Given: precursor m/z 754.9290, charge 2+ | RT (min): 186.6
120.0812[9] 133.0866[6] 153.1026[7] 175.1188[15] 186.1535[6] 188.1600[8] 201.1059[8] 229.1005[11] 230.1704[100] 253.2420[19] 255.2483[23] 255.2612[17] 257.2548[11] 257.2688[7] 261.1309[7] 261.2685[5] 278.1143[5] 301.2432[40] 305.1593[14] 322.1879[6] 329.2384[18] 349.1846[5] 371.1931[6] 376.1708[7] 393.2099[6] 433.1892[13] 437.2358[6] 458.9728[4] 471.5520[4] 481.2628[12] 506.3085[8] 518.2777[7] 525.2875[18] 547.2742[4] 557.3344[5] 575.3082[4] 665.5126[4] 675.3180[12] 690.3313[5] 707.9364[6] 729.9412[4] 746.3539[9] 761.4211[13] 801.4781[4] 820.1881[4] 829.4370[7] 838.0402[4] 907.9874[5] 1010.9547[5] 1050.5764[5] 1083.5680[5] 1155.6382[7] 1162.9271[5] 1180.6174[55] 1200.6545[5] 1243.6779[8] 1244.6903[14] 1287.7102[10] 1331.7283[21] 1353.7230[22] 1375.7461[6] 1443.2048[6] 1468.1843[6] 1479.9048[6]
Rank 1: (+229.16)-VPMFGLEAIFR
Estimated confidence: 99%
Modifications: a TMT 6/10/11-plex tag on the N-terminus | Formula: C69[13C]4H114N15[15N]O16S | Theoretical neutral mass: 1507.8424 Da | Precursor error: +0.7 ppm | Intensity explained: 46% | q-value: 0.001 | Precursor neutral mass: 1507.843 Da
Assigned peaks:
imm F 120.0812
y1 175.1188
tag ion 230.1704
a1 301.2432
y2-17 305.1593
y2 322.1879
b1 329.2384
internal GLEA 371.1931
internal PMF 376.1708
internal PMFG 433.1892
y4 506.3085
b3 557.3344
internal PMFGLE 675.3180
b5 761.4211
y9 1083.5680
y10 1180.6174

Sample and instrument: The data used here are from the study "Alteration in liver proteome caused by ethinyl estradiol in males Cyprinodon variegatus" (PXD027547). Organism(s): Cyprinodon variegatus. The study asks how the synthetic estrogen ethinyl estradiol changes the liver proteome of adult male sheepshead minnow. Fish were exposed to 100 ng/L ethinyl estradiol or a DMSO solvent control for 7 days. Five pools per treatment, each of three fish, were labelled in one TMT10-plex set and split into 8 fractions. Recorded for this sample: run type: fraction series; material: liver; sex: male; TMT mix: 5 ethinyl estradiol 100 ng/L pools and 5 solvent control (DMSO) pools; time: 7 days exposure. Cleaved with trypsin. The mass spectrometer was LTQ Orbitrap Elite.